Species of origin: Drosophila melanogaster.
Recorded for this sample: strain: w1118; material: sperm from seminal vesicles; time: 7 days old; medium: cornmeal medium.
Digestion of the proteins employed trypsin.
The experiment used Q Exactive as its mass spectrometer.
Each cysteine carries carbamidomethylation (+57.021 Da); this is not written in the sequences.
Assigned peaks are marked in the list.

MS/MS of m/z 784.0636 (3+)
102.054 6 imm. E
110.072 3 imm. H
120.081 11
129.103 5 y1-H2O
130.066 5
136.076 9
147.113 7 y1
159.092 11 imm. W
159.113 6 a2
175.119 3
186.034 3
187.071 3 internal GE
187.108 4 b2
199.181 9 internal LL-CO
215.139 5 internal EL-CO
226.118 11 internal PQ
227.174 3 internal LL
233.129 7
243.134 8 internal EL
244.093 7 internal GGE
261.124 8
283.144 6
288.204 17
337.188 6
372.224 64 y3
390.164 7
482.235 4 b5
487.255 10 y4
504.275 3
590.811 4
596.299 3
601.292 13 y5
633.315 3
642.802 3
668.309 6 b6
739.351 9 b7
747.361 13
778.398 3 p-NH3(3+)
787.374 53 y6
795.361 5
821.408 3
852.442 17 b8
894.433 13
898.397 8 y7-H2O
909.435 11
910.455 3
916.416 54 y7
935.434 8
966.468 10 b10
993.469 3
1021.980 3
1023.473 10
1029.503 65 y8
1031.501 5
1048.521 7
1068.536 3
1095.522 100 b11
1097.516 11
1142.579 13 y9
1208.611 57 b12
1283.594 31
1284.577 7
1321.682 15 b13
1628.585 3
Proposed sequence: SVSAHWALGGELLLEWNDPQK (confidence 99%)
Mods: none; Matched intensity: 71%; Bonds covered: 15 of 20; From protein: IP11229p (Dmel\CG4520, Q9VF44); Position in protein: 176-196; Species: Drosophila melanogaster